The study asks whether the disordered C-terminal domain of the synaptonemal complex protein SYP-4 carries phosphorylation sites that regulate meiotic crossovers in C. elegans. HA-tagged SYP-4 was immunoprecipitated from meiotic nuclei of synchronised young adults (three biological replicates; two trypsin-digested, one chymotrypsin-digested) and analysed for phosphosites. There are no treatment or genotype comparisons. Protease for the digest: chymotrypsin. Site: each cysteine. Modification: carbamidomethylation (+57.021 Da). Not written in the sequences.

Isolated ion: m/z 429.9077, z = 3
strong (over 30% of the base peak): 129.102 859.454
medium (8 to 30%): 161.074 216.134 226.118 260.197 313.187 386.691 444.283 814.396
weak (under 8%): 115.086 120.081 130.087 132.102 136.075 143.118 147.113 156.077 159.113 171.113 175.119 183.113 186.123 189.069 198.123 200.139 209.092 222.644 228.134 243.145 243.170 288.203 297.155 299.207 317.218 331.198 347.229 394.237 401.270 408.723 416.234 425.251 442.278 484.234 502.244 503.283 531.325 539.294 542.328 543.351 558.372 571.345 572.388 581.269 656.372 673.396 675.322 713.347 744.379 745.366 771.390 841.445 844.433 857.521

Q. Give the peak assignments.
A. 132.102 = y1, 260.197 = y2, 347.229 = y3, 444.283 = y4, 222.644 = y4++, 543.351 = y5, 189.069 = b2, 502.244 = b5, 745.366 = b7, 844.433 = b8, 243.170 = y2-NH3, 484.234 = b5-H2O, 161.074 = a2

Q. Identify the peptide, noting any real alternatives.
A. GMNKAKDVPSKL [high, 99%]